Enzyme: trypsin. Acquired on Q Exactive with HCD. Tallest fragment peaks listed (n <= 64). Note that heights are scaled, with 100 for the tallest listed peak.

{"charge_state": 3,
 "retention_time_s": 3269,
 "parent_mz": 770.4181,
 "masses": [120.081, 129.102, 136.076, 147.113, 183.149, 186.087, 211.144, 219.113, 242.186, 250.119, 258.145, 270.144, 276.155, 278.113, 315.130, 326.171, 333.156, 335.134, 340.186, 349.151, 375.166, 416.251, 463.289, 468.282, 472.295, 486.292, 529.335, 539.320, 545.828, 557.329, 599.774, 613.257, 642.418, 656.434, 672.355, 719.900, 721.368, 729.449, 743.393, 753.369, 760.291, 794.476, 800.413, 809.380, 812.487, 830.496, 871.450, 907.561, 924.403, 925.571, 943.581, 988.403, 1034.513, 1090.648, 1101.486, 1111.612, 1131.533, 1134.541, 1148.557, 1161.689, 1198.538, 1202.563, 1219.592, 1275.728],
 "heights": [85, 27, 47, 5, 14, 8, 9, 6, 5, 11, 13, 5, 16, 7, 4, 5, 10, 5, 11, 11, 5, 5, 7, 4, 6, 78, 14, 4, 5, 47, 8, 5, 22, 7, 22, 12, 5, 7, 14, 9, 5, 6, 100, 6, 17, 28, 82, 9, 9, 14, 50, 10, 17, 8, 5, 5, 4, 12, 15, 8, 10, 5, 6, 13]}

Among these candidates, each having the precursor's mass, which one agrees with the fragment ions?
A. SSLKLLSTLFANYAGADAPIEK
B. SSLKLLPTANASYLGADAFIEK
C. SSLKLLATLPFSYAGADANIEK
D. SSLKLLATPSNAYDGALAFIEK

A, which is SSLKLLSTLFANYAGADAPIEK.

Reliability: firm
Peaks accounted for: 147.113 = y1; 276.155 = y2; 486.292 = y4; 557.329 = y5; 672.355 = y6; 743.393 = y7; 800.413 = y8; 871.450 = y9; 1034.513 = y10; 1148.557 = y11; 1219.592 = y12; 1111.612 = y21²⁺; 416.251 = b4; 529.335 = b5; 642.418 = b6; 729.449 = b7; 830.496 = b8; 943.581 = b9; 472.295 = b9²⁺; 1090.648 = b10; 545.828 = b10²⁺; 1161.689 = b11; 1275.728 = b12; 719.900 = b13²⁺; 129.102 = y1-H2O; 258.145 = y2-H2O; 468.282 = y4-H2O; 539.320 = y5-H2O; 1131.533 = y11-NH3; 1202.563 = y12-NH3; 270.144 = b3-H2O; 812.487 = b8-H2O; 925.571 = b9-H2O; 463.289 = b9-H2O²⁺; 183.149 = PI-CO internal; 186.087 = AN internal; 211.144 = PI internal; 219.113 = FA internal; 242.186 = LK internal; 250.119 = NY-CO internal; 278.113 = NY internal; 315.130 = AGAD internal; 333.156 = FAN internal; 340.186 = PIE internal; 349.151 = ANY internal; 120.081 = immonium F; 136.076 = immonium Y